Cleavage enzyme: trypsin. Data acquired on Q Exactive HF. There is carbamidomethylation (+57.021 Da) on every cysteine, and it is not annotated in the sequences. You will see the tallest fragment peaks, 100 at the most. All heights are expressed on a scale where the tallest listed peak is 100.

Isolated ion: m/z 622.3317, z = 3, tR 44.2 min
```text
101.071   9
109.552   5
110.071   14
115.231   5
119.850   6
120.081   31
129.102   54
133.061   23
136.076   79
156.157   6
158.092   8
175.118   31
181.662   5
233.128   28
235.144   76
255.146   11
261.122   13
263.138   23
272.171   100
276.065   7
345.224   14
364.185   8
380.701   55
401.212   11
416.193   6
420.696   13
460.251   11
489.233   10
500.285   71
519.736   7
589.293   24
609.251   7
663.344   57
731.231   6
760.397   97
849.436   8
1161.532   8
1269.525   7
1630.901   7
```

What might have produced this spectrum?
VYTLKVEASNPYVEPR
How sure: 99%

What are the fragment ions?
136.08,Imm-Y
158.09,y1-NH3
175.12,y1
233.13,int. PY-CO
235.14,a2
255.15,y2-NH3
261.12,int. PY
263.14,b2
272.17,y2
364.19,b3
380.70,y6^2
401.21,y3
489.23,int. PYVE
500.29,y4
663.34,y5
760.40,y6

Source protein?
Cadherin-6 (CDH6, P55285), residues 342 to 357.

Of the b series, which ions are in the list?
b2 and b3.

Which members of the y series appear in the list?
y1, y2, y3, y4, y5 and y6.